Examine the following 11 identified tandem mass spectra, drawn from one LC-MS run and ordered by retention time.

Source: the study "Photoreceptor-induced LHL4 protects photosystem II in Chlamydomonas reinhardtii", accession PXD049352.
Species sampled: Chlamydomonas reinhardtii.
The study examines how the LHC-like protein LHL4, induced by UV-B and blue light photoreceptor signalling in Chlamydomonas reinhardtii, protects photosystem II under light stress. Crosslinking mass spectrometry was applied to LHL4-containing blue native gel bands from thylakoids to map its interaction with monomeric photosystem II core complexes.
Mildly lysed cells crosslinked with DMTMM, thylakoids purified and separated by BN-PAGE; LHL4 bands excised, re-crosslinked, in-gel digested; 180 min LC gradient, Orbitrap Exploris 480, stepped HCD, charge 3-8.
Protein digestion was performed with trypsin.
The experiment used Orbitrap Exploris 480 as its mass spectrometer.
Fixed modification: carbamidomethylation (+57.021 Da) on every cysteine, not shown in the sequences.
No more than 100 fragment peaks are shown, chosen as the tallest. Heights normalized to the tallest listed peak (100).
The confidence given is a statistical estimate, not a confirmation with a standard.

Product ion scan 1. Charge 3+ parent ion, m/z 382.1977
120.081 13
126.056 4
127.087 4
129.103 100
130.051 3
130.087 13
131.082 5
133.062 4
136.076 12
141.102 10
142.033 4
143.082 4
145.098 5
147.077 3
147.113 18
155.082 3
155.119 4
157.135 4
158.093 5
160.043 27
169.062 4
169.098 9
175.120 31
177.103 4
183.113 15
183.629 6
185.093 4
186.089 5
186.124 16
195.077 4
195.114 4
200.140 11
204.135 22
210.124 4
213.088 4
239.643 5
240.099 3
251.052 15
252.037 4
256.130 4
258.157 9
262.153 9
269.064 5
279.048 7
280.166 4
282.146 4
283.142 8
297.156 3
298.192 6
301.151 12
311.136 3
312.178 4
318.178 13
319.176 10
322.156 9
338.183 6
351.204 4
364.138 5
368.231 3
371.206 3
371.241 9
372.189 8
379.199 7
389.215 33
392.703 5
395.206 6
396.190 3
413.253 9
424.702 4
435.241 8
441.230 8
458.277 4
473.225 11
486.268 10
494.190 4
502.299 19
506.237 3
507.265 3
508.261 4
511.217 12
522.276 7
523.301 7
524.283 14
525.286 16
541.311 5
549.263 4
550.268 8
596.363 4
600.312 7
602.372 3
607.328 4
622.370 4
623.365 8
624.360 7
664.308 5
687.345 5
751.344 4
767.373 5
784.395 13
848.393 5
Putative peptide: AKPPSNDLM[+15.9949]R (confidence 0.90)
Calculated monoisotopic mass: 1143.5706 Da; From protein: Proton pump-interactor 1 (CHLRE_03g194350v5, A0A2K3DYI3); Organism: Chlamydomonas reinhardtii
Matched peaks: 175.12 y1; 322.16 y2; 435.24 y3; 550.27 y4; 664.31 y5; 751.34 y6; 848.39 y7; 424.70 y7^2; 473.23 y8^2; 200.14 b2; 158.09 y1-NH3; 258.16 y2-CH4SO; 371.24 y3-CH4SO; 486.27 y4-CH4SO; 600.31 y5-CH4SO; 687.35 y6-CH4SO; 784.40 y7-CH4SO; 392.70 y7-CH4SO^2; 441.23 y8-CH4SO^2; 183.11 b2-NH3; 280.17 b3-NH3

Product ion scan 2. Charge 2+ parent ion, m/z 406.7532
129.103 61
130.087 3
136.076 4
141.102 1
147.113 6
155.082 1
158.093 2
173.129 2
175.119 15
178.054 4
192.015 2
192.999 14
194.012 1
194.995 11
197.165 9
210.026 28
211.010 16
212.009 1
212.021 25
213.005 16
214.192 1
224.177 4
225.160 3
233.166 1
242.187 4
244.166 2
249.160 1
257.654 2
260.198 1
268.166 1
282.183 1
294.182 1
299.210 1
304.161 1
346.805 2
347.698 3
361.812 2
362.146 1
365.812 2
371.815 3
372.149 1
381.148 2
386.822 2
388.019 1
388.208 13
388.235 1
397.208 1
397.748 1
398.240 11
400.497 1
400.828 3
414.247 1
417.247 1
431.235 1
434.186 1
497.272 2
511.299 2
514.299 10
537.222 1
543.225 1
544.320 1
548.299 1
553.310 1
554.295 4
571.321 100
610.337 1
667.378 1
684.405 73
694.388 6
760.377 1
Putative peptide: KLGPLER (confidence 0.99)
Calculated monoisotopic mass: 811.4916 Da
Matched peaks: 175.12 y1; 304.16 y2; 417.25 y3; 514.30 y4; 257.65 y4^2; 571.32 y5; 684.41 y6; 242.19 b2; 299.21 b3; 158.09 y1-NH3; 497.27 y4-NH3; 553.31 y5-H2O; 554.30 y5-NH3; 667.38 y6-NH3; 224.18 b2-H2O; 225.16 b2-NH3; 282.18 b3-NH3; 214.19 a2; 397.75 parent-H2O^2; 398.24 parent-NH3^2; 155.08 internal GP; 268.17 internal LGP; 397.21 internal GPLE

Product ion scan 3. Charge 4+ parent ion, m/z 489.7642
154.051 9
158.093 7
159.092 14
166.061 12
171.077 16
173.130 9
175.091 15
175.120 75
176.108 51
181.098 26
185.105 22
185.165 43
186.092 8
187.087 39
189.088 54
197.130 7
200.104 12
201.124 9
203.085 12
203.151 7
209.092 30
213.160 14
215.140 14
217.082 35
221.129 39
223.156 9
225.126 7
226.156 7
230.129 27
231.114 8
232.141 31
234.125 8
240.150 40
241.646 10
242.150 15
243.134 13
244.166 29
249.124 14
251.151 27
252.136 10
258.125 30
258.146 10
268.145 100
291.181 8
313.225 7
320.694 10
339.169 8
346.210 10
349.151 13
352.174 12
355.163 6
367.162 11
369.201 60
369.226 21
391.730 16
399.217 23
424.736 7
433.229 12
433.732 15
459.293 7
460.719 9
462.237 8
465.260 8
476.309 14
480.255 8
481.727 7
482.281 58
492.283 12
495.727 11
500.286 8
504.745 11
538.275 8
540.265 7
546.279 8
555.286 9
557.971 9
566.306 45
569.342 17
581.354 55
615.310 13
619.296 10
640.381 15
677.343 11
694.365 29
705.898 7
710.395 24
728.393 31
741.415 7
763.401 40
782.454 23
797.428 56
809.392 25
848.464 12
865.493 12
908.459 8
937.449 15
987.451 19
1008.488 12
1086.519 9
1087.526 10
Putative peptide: EPASLKRFTESEVIHGR (confidence 0.99)
Calculated monoisotopic mass: 1955.0225 Da
Matched peaks: 175.12 y1; 232.14 y2; 369.20 y3; 185.11 y3^2; 482.28 y4; 241.65 y4^2; 581.35 y5; 291.18 y5^2; 710.40 y6; 797.43 y7; 399.22 y7^2; 782.45 b7; 391.73 b7^2; 465.26 b8^2; 158.09 y1-NH3; 352.17 y3-NH3; 908.46 y8-H2O; 209.09 b2-H2O; 367.16 b4-H2O; 615.31 b11-NH3^2

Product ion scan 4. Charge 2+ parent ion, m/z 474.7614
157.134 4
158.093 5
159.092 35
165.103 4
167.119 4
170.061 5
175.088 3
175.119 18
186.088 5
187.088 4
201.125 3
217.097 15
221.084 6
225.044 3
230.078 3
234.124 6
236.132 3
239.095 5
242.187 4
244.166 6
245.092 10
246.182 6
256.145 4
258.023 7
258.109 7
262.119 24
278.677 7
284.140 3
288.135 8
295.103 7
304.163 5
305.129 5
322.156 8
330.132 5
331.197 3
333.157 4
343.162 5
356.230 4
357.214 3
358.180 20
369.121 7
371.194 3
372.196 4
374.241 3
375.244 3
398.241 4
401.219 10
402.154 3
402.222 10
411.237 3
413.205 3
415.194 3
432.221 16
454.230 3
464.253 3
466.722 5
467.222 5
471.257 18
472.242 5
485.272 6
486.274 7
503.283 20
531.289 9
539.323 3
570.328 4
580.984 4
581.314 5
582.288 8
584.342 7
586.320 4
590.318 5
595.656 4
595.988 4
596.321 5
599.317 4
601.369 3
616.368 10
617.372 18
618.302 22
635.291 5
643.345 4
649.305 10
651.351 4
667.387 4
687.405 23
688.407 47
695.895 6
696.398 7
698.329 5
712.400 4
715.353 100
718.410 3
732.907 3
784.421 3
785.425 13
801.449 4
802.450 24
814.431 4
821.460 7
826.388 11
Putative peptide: FNALEQVK (confidence 0.99)
Calculated monoisotopic mass: 947.5076 Da; From protein: Cytochrome b559 subunit alpha (psbE, P48268); Organism: Chlamydomonas reinhardtii
Matched peaks: 246.18 y2; 374.24 y3; 503.28 y4; 616.37 y5; 687.41 y6; 801.45 y7; 262.12 b2; 333.16 b3; 356.23 y3-H2O; 357.21 y3-NH3; 485.27 y4-H2O; 784.42 y7-NH3; 245.09 b2-NH3; 234.12 a2

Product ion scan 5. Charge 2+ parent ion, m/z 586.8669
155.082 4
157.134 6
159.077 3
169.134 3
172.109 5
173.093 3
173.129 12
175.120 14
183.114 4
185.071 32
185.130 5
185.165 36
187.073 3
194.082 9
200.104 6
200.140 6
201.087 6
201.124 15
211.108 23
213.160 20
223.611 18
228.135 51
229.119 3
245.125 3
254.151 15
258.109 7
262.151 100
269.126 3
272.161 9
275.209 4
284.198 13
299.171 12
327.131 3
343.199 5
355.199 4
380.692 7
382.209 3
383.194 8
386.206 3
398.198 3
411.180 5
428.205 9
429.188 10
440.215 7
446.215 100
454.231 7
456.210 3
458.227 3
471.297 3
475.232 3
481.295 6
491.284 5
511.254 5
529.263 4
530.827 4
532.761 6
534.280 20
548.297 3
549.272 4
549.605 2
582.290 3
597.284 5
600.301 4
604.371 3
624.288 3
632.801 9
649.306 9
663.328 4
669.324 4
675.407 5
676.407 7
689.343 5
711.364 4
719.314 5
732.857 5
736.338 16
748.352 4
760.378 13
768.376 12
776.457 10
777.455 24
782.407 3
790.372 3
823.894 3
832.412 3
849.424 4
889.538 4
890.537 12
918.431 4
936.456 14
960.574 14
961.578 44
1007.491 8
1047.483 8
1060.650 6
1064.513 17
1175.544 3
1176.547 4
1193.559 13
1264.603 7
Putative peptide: IVAITALSEKK (confidence 0.90)
Calculated monoisotopic mass: 1171.7176 Da; From protein: Cytochrome f (petA, P23577); Organism: Chlamydomonas reinhardtii
Matched peaks: 275.21 y2; 491.28 y4; 604.37 y5; 675.41 y6; 776.46 y7; 889.54 y8; 960.57 y9; 213.16 b2; 284.20 b3; 185.17 a2

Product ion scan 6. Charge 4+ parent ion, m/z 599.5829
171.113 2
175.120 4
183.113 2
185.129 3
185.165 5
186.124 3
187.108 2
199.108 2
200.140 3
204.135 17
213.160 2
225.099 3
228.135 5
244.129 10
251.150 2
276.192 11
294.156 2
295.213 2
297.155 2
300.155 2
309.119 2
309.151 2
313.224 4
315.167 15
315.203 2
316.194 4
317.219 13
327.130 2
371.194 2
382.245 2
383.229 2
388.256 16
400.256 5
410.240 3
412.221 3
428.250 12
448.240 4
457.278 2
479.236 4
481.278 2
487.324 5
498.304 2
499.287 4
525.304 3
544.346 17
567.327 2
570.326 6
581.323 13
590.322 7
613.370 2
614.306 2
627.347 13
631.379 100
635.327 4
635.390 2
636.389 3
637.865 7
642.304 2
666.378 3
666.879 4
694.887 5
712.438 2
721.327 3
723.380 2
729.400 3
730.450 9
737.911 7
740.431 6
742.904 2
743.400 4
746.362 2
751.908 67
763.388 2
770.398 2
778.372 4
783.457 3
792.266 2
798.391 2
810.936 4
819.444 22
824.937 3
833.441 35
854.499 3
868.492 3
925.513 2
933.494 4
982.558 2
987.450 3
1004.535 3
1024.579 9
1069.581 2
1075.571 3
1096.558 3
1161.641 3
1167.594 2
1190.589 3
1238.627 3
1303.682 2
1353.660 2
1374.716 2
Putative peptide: KALDAAGLQGVHLGGNYVSGVALGK (confidence 0.99)
Calculated monoisotopic mass: 2394.3019 Da; From protein: Protoporphyrinogen oxidase (Ppx1, Q9T0P9); Organism: Chlamydomonas reinhardtii
Matched peaks: 204.14 y2; 317.22 y3; 388.26 y4; 487.32 y5; 544.35 y6; 631.38 y7; 316.19 y7^2; 730.45 y8; 200.14 b2; 313.22 b3; 428.25 b4; 499.29 b5; 570.33 b6; 627.35 b7; 740.43 b8; 868.49 b9; 925.51 b10; 1024.58 b11; 1161.64 b12; 581.32 b12^2; 637.87 b13^2; 666.38 b14^2; 694.89 b15^2; 751.91 b16^2; 833.44 b17^2; 1004.54 b21^2; 186.12 y2-H2O; 187.11 y2-NH3; 613.37 y7-H2O; 712.44 y8-H2O; 819.44 y17-H2O^2; 183.11 b2-NH3; 295.21 b3-H2O; 410.24 b4-H2O; 481.28 b5-H2O; 742.90 b16-H2O^2; 743.40 b16-NH3^2; 400.26 a4; 171.11 internal GL; 185.13 internal AL; 228.14 internal LGG; 244.13 internal VSG; 251.15 internal HL; 294.16 internal GVH; 300.16 internal ALD; 315.17 internal SGVA; 371.19 internal ALDA; 666.88 b14^2 isotope

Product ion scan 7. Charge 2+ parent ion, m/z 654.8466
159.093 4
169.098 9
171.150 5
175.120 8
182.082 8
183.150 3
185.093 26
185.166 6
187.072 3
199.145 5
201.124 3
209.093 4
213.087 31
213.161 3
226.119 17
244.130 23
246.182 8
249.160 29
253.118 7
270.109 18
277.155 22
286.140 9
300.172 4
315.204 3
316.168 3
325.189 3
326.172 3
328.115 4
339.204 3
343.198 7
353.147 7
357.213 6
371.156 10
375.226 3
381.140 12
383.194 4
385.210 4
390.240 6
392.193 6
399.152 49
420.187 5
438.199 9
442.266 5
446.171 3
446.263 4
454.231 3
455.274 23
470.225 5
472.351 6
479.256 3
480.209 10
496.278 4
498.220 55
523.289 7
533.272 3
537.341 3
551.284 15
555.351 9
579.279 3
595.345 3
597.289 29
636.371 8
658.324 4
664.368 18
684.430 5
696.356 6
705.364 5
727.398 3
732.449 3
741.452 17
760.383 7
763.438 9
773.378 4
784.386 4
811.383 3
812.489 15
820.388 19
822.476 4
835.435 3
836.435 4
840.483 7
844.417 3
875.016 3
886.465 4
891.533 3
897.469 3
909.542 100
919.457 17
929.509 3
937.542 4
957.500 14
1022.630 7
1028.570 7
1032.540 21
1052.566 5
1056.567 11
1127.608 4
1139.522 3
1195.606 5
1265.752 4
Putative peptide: LYLVDMQALDK (confidence 0.99)
Calculated monoisotopic mass: 1307.6795 Da
Matched peaks: 375.23 y3; 446.26 y4; 705.36 y6; 820.39 y7; 919.46 y8; 1032.54 y9; 1195.61 y10; 277.16 b2; 390.24 b3; 244.13 y2-H2O; 357.21 y3-H2O; 249.16 a2

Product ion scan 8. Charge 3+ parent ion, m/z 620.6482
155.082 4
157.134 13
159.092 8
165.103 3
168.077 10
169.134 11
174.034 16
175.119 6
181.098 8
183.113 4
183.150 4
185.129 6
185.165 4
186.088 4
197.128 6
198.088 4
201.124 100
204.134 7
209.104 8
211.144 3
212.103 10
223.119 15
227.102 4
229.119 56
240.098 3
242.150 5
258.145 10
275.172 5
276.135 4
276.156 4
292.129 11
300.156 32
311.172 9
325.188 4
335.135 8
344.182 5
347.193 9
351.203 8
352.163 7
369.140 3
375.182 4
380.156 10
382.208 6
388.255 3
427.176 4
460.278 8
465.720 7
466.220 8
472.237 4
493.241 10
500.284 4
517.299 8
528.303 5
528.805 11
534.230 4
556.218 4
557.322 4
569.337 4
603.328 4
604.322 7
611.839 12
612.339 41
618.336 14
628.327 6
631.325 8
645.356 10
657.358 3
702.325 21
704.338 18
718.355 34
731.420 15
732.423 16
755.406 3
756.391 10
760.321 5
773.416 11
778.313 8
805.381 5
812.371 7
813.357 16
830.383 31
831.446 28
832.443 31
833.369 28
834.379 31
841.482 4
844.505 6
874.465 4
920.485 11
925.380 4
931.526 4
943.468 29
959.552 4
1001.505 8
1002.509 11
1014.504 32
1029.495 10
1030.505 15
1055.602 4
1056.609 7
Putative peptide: GIDRFDEPVLSMRPLD (confidence 0.99)
Calculated monoisotopic mass: 1858.9247 Da; From protein: Photosystem II CP43 reaction center protein (psbC, P10898); Organism: Chlamydomonas reinhardtii
Matched peaks: 344.18 y3; 500.28 y4; 631.33 y5; 718.36 y6; 831.45 y7; 704.34 b6; 465.72 b8^2; 1029.50 b9; 229.12 y2-H2O; 258.15 a3; 1001.51 a9

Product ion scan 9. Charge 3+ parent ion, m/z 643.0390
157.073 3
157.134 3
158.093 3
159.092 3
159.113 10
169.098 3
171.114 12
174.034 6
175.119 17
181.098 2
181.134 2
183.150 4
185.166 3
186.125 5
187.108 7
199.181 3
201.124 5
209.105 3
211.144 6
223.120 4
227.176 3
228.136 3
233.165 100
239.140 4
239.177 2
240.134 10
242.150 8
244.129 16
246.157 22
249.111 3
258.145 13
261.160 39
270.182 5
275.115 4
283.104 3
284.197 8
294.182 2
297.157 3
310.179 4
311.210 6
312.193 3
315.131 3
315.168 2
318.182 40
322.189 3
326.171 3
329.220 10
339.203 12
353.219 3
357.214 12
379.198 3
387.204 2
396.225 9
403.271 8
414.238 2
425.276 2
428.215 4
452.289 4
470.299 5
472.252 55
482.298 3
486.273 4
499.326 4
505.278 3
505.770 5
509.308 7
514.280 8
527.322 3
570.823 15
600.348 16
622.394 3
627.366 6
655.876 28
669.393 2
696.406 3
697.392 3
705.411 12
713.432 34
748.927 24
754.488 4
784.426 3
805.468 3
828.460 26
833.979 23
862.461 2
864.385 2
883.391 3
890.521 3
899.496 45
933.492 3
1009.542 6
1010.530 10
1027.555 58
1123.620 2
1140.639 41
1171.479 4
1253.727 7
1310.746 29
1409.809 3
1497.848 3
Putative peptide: FLGLSVGLIQADLKPEAR (confidence 0.99)
Calculated monoisotopic mass: 1926.0938 Da
Matched peaks: 175.12 y1; 246.16 y2; 472.25 y4; 600.35 y5; 713.43 y6; 828.46 y7; 899.50 y8; 1027.56 y9; 514.28 y9^2; 1140.64 y10; 570.82 y10^2; 1253.73 y11; 627.37 y11^2; 1310.75 y12; 655.88 y12^2; 1409.81 y13; 705.41 y13^2; 748.93 y14^2; 805.47 y15^2; 833.98 y16^2; 890.52 y17^2; 261.16 b2; 318.18 b3; 158.09 y1-NH3; 696.41 y6-NH3; 1009.54 y9-H2O; 1010.53 y9-NH3; 505.28 y9-H2O^2; 505.77 y9-NH3^2; 1123.62 y10-NH3; 233.17 a2; 159.11 internal SV-CO; 169.10 internal SV-H2O; 171.11 internal LG; 187.11 internal SV; 199.18 internal LI-CO; 201.12 internal LS; 227.18 internal LI; 240.13 internal GLS-H2O; 242.15 internal IQ; 244.13 internal SVG; 258.15 internal GLS; 270.18 internal VGL; 284.20 internal LGL; 315.13 internal QAD; 357.21 internal DLK; 428.22 internal IQAD

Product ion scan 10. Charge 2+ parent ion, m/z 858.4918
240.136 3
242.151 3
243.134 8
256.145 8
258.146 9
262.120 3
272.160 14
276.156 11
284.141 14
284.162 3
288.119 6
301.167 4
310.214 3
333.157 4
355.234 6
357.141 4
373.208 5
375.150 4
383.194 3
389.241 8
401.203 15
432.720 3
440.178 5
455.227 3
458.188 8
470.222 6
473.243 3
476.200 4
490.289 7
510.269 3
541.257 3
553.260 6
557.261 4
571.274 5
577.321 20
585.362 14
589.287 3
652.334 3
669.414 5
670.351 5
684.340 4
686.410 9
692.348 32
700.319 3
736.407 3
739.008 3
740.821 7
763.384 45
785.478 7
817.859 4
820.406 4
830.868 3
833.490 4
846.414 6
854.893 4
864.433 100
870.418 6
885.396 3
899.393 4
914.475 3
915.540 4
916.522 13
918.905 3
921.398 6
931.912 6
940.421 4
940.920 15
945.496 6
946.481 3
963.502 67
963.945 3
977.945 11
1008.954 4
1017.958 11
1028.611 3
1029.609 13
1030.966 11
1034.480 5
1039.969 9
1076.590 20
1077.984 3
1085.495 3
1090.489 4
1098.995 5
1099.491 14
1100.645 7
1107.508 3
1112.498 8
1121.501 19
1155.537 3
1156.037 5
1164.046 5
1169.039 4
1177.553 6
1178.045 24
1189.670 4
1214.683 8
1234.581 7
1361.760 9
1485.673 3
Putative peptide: LLQFNALMVTPLLDK (confidence 0.90)
Calculated monoisotopic mass: 1714.9692 Da; From protein: Uncharacterized protein (CHLRE_10g452450v5, A0A2K3DB95); Organism: Chlamydomonas reinhardtii
Matched peaks: 585.36 y5; 686.41 y6; 785.48 y7; 916.52 y8; 1029.61 y9; 1100.65 y10; 1214.68 y11; 1361.76 y12; 355.23 b3; 736.41 y13-H2O^2; 670.35 b6-NH3; 914.48 b8-NH3

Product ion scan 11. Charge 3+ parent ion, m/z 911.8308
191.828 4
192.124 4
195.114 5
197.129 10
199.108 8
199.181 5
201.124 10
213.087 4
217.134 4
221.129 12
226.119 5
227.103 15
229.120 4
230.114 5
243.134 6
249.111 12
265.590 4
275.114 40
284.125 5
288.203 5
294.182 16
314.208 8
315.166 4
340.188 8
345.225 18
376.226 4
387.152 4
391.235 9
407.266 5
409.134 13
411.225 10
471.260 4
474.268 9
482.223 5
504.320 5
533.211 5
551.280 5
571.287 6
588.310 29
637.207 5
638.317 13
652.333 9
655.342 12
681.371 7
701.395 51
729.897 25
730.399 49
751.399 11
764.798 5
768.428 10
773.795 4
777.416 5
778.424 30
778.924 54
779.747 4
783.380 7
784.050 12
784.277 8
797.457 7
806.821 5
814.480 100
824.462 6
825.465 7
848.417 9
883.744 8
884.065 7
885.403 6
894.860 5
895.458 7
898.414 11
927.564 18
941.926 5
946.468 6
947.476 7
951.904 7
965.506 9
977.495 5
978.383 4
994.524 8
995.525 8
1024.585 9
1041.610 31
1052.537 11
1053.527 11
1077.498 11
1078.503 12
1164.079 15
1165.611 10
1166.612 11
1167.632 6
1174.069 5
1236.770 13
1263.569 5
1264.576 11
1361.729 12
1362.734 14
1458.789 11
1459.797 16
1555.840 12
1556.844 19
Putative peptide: ALENAGVLPELAPPPVLSALETQEFK (confidence 0.90)
Calculated monoisotopic mass: 2732.4636 Da; From protein: Ubiquinol oxidase (CHLRE_03g172500v5, A8IEF7); Organism: Chlamydomonas reinhardtii
Matched peaks: 294.18 y2; 551.28 y4; 652.33 y5; 965.51 y8; 1052.54 y9; 1165.61 y10; 1361.73 y12; 681.37 y12^2; 1458.79 y13; 729.90 y13^2; 1555.84 y14; 778.42 y14^2; 655.34 b7; 768.43 b8; 994.52 b10; 482.22 b5-NH3; 638.32 b7-NH3; 751.40 b8-NH3; 977.50 b10-NH3; 778.92 y14^2 isotope; 995.53 b10 isotope; 1166.61 y10 isotope; 1362.73 y12 isotope; 1459.80 y13 isotope; 1556.84 y14 isotope